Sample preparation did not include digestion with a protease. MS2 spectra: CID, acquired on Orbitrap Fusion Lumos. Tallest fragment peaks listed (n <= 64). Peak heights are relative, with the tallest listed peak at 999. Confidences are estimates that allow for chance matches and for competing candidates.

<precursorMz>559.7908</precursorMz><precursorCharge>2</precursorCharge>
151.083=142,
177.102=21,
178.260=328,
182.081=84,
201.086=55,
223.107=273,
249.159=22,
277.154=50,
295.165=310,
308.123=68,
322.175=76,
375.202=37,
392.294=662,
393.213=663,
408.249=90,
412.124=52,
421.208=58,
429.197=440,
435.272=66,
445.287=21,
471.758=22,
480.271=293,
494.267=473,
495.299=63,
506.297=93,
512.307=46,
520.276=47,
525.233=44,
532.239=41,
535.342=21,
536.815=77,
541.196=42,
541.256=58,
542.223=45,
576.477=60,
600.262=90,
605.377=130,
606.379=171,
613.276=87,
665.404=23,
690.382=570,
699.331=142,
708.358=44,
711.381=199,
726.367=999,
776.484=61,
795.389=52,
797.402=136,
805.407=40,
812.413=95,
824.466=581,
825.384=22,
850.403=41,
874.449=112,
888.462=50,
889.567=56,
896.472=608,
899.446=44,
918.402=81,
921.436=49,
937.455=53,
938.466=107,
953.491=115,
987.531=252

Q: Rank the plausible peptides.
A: AELDPSIAVGF, confident

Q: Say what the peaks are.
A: 726.367 [b7], 393.213 [y4], 896.472 [b9], 690.382 [y7], 429.197 [b4], 223.107 [y2], 797.402 [b8], 953.491 [b10], 506.297 [y5], 322.175 [y3], 201.086 [b2], 708.358 [b7-H2O], 805.407 [y8], 375.202 [y4-H2O]

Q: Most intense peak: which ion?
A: The m/z 726.367 peak is b7, meaning the first 7 residues (AELDPSI), charge 1+.

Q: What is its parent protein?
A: Cysteine protease ATG4B (ATG4B, Q9Y4P1), residues 311 to 321.

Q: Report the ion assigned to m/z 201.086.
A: The ion b2 accounts for m/z 201.086: the first 2 residues (AE), charge 1+.

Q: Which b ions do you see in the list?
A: b2, b4, b7, b8, b9 and b10.